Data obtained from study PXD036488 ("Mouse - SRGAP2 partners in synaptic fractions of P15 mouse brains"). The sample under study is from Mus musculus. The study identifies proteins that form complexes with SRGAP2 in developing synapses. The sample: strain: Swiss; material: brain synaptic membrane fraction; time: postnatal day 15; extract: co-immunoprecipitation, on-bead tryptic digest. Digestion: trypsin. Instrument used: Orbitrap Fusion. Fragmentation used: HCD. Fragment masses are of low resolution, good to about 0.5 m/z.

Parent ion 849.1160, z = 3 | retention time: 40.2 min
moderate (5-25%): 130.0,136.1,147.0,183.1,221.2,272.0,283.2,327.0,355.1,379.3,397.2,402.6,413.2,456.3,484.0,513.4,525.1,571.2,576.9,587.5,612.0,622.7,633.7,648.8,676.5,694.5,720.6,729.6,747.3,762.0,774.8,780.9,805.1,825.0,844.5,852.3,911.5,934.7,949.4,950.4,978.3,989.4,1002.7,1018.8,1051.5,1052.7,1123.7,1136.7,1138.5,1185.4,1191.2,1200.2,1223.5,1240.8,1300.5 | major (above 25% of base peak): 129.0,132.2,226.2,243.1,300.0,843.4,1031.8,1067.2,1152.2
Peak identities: {"y22(2+)": 1152.2, "y20(2+)": 1067.2, "y19(2+)": 1031.8, "b3": 300.0, "b2": 243.1, "precursor-H2O(3+)": 843.4, "y1-H2O": 129.0, "y1": 147.0, "b23-H2O(2+)": 1191.2, "y8": 949.4, "y21(2+)": 1123.7, "imm Y": 136.1, "b12(2+) or y11(2+)": 612.0, "y6": 747.3, "y5": 676.5, "b4": 413.2, "b5": 484.0, "b23(2+)": 1200.2, "a3": 272.0}
Likeliest peptide: NQGLAGPELVKDTGTDTTAPRYLK
Reliability: 90%
Modified residues: none | Calculated mass: 2544.3184 Da | Share of listed intensity explained: 42% | Backbone bonds with an ion: 8 of 23 | From protein: Microtubule-associated protein 6 (Map6, Q7TSJ2) | Location: 762-785 | Species: Mus musculus | Measured neutral mass: 2544.326 Da